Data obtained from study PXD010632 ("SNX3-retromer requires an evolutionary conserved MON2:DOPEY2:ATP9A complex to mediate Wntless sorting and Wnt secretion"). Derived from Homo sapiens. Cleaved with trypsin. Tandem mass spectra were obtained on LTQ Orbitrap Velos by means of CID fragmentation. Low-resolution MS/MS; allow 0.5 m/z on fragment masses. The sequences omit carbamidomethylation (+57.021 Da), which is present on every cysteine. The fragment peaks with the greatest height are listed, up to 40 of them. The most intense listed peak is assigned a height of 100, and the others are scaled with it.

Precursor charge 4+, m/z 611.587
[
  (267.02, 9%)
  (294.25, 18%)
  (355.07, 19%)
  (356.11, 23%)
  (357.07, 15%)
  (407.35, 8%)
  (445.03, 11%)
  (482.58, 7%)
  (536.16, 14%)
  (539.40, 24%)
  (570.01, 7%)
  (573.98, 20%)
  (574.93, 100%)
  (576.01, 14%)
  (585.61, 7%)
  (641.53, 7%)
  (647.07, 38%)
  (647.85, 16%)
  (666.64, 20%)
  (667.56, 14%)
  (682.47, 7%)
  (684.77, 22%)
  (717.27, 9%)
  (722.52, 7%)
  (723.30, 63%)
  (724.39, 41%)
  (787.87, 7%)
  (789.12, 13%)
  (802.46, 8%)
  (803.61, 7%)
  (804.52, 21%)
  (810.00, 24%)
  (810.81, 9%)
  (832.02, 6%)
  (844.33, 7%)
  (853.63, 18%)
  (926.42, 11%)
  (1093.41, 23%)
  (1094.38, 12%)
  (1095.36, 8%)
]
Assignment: EFDLTK[Label:2H(4)]EEDLAALR[Label:13C(6)]HEIELR[Label:13C(6)]
Conf.: high
Chemical formula: C94[13C]12H167[2H]4N29O36 | Explained intensity: 52% | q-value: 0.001 | Neutral mass: 2442.319 Da | Stretches of unproven order: E1-F2, T5-K6, E8-D9, L13-R14, H15-E16, I17-E18, L19-R20
Annotated peaks: 294.25 is y2, 536.16 is y4, 802.46 is y6, 539.40 is y8^2, 574.93 is y9^2, 407.35 is y10^3, 445.03 is y11^3, 789.12 is y13^2, 853.63 is y14^2, 647.07 is y16^3, 684.77 is y17^3, 723.30 is y18^3, 1093.41 is b9-H2O, 1094.38 is b9-H2O isotope